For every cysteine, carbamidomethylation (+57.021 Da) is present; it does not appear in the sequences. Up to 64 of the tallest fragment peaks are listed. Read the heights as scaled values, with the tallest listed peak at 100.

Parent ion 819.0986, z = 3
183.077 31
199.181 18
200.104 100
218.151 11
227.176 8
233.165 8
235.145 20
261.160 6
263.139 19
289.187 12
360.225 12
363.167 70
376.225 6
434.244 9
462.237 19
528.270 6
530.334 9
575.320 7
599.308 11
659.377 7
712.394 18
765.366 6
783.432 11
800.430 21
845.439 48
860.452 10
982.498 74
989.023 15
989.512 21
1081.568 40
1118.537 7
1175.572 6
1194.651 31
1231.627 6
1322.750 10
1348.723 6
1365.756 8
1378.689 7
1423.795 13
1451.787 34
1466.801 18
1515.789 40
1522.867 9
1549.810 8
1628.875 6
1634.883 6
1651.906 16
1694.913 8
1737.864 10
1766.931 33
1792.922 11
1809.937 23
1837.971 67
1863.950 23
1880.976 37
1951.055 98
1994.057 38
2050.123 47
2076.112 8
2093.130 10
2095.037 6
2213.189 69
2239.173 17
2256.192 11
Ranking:
1) AQYVLADEVTK[+43.0058]LVHGEEGLAAAK - 85%
Mods: carbamylation on K11 | Chemical formula: C108H175N29O36 | Calculated monoisotopic mass: 2454.2755 Da | Bond coverage: 18 of 22 | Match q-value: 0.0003 | Species: Enterobacter cloacae | Measured neutral mass: 2454.274 Da
Annotated peaks:
- b2-NH3, 183.077
- b2, 200.104
- y2, 218.151
- YV-CO internal, 235.145
- YV internal, 263.139
- y3, 289.187
- y4, 360.225
- b3, 363.167
- YVL internal, 376.225
- a4, 434.244
- b4, 462.237
- y6, 530.334
- b5, 575.320
- y7, 659.377
- y15++, 783.432
- y9, 845.439
- y10, 982.498
- y19-NH3++, 989.023
- y11, 1081.568
- y12, 1194.651
- y13-NH3, 1348.723
- y13, 1365.756
- y14, 1466.801
- y16, 1694.913
- y17-NH3, 1792.922
- y17, 1809.937
- y18-NH3, 1863.950
- y18, 1880.976
- y19, 1994.057
- y20-NH3, 2076.112
- y20, 2093.130
- y21-NH3, 2239.173
- y21, 2256.192

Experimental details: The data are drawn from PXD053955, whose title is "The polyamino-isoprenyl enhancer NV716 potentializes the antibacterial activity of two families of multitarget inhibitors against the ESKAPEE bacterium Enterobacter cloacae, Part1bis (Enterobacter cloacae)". The sample was sourced from Enterobacter cloacae. Conditions of this sample: strain: ATCC 23355; material: cell lysate; extract: streptavidin enrichment of click-labelled proteins. The proteins had been digested by trypsin. MS/MS acquired on Q Exactive Plus. Fragment m/z values are singly charged equivalents where a charge could be assigned, and as recorded otherwise.